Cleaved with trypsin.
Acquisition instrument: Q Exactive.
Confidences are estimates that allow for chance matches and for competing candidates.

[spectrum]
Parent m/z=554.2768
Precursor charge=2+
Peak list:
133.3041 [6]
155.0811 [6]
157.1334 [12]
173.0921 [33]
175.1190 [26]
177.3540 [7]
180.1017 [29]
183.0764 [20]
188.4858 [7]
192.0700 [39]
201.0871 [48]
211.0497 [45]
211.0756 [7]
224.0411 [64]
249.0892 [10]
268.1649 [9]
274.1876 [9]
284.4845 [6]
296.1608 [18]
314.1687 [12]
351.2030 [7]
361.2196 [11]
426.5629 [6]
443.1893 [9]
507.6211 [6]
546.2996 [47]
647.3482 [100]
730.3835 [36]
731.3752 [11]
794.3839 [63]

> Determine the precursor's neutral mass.
1106.539 Da, i.e. (m/z − 1.00728) × 2.

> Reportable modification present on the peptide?
Yes. Modification list: oxidation on M4.

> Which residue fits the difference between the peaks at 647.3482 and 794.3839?
Subtraction gives 147.0357, which matches the residue mass of methionine (M) with oxidation (147.0354).

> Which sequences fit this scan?
EAIM(+15.99)TGQSVR, near certain

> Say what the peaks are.
ion	m/z
a2	173.0921
y1	175.1190
b2-H2O	183.0764
b2	201.0871
int M(+15.99)T	249.0892
y2	274.1876
b3-H2O	296.1608
b3	314.1687
y3	361.2196
y5	546.2996
y6	647.3482
y7-CH4SO	730.3835
y7	794.3839

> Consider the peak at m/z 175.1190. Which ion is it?
m/z 175.1190: y1, the last residue (R), charge 1+.